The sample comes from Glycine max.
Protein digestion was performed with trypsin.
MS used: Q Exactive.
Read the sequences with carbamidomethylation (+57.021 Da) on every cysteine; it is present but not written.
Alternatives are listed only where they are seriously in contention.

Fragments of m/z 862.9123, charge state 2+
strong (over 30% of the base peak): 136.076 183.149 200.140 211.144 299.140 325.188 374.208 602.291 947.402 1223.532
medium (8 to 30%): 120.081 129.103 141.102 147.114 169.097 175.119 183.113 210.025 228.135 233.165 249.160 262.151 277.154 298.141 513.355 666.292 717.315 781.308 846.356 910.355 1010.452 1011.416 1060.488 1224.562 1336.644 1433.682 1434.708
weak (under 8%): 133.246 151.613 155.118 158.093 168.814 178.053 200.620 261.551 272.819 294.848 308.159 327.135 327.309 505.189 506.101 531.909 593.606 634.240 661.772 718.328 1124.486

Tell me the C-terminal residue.
Arginine [R].

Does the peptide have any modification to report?
Reportable modification: yes; deamidation on N9 and oxidation on M11.

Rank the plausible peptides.
NLPIYITEN[Deamidated]GM[Oxidation]AESR (near certain)

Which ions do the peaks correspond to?
Imm-Y (136.076) | y_1-NH3 (158.093) | y_1 (175.119) | a_2 (200.140) | b_2 (228.135) | y_2 (262.151) | b_3-NH3 (308.159) | b_3 (325.188) | internal PIY (374.208) | y_6-CH4SO (602.291) | y_6 (666.292) | y_7-CH4SO (717.315) | y_7 (781.308) | y_8-CH4SO (846.356) | y_8 (910.355) | y_9-CH4SO (947.402) | y_9 (1011.416) | y_10-CH4SO (1060.488) | y_10 (1124.486) | y_12-CH4SO (1336.644)

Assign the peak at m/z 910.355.
m/z: 910.355 | Ion: y_8 | Description: the last 8 residues (ENGMAESR), charge 1+

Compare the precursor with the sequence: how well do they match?
m/z calculated: 862.9116. Resulting error: +0.8 ppm.